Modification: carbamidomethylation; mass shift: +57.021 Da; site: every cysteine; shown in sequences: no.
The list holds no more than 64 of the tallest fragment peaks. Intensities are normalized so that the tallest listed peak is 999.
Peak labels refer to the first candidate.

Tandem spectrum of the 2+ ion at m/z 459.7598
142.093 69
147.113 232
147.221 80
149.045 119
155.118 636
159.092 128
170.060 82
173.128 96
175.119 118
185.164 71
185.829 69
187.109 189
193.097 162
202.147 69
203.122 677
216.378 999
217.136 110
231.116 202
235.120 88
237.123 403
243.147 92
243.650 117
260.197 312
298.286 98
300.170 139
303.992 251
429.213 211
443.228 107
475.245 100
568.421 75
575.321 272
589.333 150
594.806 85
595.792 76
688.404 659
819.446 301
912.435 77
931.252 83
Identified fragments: {"147.113": "y1", "260.197": "y2", "575.321": "y4", "688.404": "y5", "819.446": "y6", "231.116": "b2", "203.122": "a2", "429.213": "internal IWE", "159.092": "immonium W"}
Best hit: VMIWELK
Probability: 98%
Alternatives: n/a
PTMs: none; Formula: C44H71N9O10S; Mass error: +0.6 ppm; Intensity explained: 38%; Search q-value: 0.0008; Protein: WD repeat-containing protein 11 (WDR11, A0AAA9TZ92); Observed mass: 917.505 Da; Residues whose order the peaks leave open: W4-E5

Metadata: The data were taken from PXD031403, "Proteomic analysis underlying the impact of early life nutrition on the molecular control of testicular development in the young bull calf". Species sampled: Bos taurus. Recorded for this sample: material: testes parenchyma. For digestion, trypsin was used. Peptides were fragmented with HCD and the spectra were recorded on Q Exactive.